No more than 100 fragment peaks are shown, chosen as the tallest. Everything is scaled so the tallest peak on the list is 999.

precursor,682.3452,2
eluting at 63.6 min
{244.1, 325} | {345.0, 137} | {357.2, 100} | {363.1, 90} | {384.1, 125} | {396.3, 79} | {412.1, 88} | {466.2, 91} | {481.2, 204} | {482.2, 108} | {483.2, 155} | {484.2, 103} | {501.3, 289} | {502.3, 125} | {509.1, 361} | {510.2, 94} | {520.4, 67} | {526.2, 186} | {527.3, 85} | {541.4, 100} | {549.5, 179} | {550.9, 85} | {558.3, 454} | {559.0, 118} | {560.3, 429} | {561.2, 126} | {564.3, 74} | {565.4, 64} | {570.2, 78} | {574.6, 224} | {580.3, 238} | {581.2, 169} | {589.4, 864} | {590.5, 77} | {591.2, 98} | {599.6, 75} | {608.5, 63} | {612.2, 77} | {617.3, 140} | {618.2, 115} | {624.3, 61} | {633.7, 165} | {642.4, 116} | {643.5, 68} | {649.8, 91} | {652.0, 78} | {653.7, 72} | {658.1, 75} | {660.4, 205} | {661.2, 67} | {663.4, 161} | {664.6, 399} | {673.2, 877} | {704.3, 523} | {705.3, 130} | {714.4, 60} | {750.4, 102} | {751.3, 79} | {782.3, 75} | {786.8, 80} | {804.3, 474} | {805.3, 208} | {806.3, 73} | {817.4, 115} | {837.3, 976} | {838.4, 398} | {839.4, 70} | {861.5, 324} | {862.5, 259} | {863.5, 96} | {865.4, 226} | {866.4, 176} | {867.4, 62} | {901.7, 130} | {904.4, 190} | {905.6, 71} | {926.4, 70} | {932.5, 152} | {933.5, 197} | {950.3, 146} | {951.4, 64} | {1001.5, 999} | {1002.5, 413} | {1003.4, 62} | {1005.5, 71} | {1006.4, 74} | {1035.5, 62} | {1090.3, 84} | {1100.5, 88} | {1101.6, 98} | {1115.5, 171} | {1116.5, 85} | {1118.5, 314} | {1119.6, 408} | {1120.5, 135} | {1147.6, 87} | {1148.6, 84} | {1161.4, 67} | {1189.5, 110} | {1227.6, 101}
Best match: FTNPSISDEVVR
Reliability: 99%
Modified residues: none | Formula: C59H94N16O21 | Calculated mass: 1362.6779 Da | Precursor mass error: -1.5 ppm | Backbone bonds with an ion: 8 of 11 | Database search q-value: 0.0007 | Protein match: Mannitol-1-phosphate 5-dehydrogenase (mtlD, A0A7V9Z8V6) | Position in protein: 280-291 | Taxon: Thermaerobacillus caldiproteolyticus | Residues whose order the peaks leave open: F1-T2, D8-V10
Peak assignments: 345.0 (b3-H2O+) | 363.1 (b3+) | 501.3 (y9++) | 558.3 (y10++) | 617.3 (y5+) | 642.4 (b6-H2O+) | 660.4 (b6+) | 661.2 (b6+ M+1) | 673.2 (precursor-H2O++) | 704.3 (y6+) | 705.3 (y6+ M+1) | 817.4 (y7+) | 904.4 (y8+) | 905.6 (y8+ M+1) | 1001.5 (y9+) | 1002.5 (y9+ M+1) | 1090.3 (b10+) | 1115.5 (y10+) | 1116.5 (y10+ M+1) | 1189.5 (b11+)

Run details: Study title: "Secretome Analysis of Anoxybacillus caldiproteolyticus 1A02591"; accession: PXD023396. Species sampled: Thermaerobacillus caldiproteolyticus. The sample: strain: 1A02591; material: culture supernatant (secretome); medium: casein medium (0.3% casein, 0.2% yeast extract, artificial seawater, pH 7.5); time: 12 h growth at 55°C; extract: TCA/acetone precipitated proteins, trypsin digest; genome: JAEILW000000000. Proteolytic enzyme: trypsin. Setup: LTQ Orbitrap Elite, CID. Expect fragment mass errors of up to 0.5 m/z.